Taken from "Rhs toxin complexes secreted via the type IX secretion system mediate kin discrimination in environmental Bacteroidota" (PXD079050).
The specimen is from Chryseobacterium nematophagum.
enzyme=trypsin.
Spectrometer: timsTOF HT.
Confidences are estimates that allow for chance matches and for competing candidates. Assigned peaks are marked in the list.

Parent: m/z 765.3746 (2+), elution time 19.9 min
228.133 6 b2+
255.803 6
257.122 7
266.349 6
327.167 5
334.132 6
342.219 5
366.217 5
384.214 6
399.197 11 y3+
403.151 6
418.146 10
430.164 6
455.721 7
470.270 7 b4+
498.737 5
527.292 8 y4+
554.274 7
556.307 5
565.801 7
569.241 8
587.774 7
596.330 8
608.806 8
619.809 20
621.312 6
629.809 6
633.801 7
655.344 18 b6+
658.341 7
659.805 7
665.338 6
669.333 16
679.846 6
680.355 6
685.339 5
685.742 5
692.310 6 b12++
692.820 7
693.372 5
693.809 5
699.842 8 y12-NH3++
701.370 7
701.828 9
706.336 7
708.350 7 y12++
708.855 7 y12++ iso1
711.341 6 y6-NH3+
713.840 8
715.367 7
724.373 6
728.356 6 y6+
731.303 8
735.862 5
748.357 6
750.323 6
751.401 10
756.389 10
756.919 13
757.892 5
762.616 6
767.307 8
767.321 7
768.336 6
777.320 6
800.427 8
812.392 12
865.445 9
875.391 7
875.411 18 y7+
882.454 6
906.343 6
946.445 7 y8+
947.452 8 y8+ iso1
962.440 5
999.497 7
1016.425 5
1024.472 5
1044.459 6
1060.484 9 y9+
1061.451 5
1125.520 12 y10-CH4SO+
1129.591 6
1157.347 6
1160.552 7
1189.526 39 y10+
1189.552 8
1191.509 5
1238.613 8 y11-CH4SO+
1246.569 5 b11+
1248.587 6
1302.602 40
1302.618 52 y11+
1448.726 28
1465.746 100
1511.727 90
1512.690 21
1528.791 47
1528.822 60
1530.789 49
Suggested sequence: NIIENAM[Oxidation]NSKDHK, 99%
Mods: oxidation on M7 | Chemical formula: C62H104N20O23S | Theoretical neutral mass: 1528.7304 Da | Explained intensity: 21% | Backbone bonds with an ion: 11 of 12 | Observed mass: 1528.735 Da | Residues the ladder does not order: N8-S9